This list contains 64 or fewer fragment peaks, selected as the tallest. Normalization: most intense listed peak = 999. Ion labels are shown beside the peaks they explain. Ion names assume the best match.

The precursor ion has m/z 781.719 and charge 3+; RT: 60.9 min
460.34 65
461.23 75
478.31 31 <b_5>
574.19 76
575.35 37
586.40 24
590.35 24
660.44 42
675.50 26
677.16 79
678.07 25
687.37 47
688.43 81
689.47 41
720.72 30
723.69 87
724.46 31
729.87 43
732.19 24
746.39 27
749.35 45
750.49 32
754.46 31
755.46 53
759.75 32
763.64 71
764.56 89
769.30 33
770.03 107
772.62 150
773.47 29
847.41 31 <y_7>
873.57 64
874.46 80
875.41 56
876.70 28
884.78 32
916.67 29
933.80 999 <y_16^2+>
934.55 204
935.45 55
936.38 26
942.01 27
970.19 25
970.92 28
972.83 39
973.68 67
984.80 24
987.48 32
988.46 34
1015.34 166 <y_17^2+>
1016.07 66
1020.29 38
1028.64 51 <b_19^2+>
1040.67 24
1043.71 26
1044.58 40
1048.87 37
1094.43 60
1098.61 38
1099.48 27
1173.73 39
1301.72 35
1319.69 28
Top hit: GVGTYPTINDEVHIVTEDDLR
Probability correct: 0.90
Mods: none
Formula: C101H159N27O37
Monoisotopic mass: 2342.1390 Da

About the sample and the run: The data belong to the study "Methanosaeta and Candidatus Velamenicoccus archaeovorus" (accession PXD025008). Sample details: run type: fraction series; organism: Methanosaeta and Candidatus Velamenicoccus archaeovorus (enrichment culture); material: cells; medium: methanogenic medium with limonene as carbon source; fraction: gel slice 01. Proteins were cut into peptides with trypsin. Mass spectrometer LTQ Orbitrap Velos, fragmentation CID. MS2 resolution: low (0.5 m/z tolerance).